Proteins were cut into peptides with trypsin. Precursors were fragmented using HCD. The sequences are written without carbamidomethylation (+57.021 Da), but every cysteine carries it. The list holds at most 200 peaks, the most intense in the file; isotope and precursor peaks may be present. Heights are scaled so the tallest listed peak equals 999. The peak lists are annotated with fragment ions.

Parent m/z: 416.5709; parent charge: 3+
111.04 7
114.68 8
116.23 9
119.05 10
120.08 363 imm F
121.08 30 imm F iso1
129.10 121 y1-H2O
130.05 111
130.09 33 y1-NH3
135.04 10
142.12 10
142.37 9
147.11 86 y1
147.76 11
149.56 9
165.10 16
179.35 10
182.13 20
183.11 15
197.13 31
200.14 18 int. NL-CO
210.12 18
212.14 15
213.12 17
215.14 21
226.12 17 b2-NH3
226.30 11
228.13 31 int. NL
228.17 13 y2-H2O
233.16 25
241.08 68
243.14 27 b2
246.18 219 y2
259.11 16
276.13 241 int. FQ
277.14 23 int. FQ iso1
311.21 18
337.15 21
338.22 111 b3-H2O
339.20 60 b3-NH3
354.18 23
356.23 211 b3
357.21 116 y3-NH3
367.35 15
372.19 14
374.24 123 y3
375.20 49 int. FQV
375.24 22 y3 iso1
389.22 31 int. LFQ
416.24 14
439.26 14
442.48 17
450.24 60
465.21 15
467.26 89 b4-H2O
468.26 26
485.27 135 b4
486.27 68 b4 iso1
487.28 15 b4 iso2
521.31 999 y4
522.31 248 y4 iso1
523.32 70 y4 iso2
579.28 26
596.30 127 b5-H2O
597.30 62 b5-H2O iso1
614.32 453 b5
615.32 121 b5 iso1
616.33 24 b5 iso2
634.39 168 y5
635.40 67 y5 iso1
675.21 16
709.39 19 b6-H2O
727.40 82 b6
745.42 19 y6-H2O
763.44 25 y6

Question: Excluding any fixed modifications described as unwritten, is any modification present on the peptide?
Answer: No, none to report.

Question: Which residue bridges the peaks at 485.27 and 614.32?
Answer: A gap of 129.05 fits glutamate (E), residue mass 129.04.

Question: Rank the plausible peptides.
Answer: KNLEELFQVK (confidence 99%)

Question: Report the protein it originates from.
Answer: Cingulin-like protein 1 (CGNL1, Q0VF96), residues 681 to 690.

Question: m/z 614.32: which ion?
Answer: The peak at m/z 614.32 comes from b5, that is, the first 5 residues (KNLEE), charge 1+.

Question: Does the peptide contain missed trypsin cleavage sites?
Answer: missed=1; after K1.